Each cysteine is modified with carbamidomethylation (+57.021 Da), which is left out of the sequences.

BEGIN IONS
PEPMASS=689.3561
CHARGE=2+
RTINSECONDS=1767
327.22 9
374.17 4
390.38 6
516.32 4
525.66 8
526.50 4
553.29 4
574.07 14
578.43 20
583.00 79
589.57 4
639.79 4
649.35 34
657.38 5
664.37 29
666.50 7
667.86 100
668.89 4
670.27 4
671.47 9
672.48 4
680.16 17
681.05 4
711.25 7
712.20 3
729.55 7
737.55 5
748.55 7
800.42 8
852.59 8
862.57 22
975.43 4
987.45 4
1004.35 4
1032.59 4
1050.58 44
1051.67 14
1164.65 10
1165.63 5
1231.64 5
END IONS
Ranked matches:
1. VTDSINVAGM[Oxidation]NLK, confident
PTMs: oxidation on M10
Calculated mass: 1376.6970 Da
Precursor mass error: +0.5 ppm
Intensity explained: 22%
Precursor neutral mass: 1376.698 Da
Matched peaks: 649.35 y6; 862.57 y8; 578.43 y5; 800.42 b8; 729.55 b7; 748.55 y7; 1231.64 b12; 987.45 b10-NH3; 589.57 y11²⁺; 374.17 y3; 516.32 b5

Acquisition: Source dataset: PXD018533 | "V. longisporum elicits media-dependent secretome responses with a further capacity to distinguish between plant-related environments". The specimen is from Verticillium longisporum. Conditions of this sample: strain: Vl43; material: culture supernatant (exoproteome); medium: simulated xylem medium; time: 4 days in test medium after 4 days pre-culture. Digestion of the proteins employed trypsin. MS instrument: LTQ Orbitrap Velos | fragmentation: CID. Fragment m/z values are accurate only to about 0.5.